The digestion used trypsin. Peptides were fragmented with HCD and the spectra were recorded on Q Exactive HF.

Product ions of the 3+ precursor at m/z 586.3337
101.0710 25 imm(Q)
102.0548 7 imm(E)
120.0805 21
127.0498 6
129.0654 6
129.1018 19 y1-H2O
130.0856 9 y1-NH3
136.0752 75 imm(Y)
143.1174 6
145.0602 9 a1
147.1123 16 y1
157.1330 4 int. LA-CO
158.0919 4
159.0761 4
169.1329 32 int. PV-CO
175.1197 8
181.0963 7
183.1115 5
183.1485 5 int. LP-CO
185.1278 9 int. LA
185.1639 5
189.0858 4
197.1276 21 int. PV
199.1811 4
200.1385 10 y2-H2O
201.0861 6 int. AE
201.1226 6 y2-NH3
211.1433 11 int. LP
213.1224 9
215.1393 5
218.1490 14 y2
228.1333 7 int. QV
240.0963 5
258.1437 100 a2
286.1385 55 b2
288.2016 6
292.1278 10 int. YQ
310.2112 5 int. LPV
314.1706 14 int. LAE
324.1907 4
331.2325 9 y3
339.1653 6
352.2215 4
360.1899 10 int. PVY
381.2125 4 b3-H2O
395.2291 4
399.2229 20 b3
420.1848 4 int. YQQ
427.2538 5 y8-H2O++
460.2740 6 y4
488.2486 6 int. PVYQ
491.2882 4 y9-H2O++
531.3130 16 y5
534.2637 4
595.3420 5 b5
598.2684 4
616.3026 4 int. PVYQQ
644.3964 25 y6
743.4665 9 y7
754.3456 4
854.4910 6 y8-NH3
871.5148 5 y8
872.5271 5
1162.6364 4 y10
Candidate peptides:
1. (+57.02)-DILPVYQQVLAELAK (confidence 65%)
2. D(+57.02)ILPVYQQVLAELAK (confidence 5%)
Too few site-determining ions to place the modification firmly.
Measured neutral mass: 1755.979 Da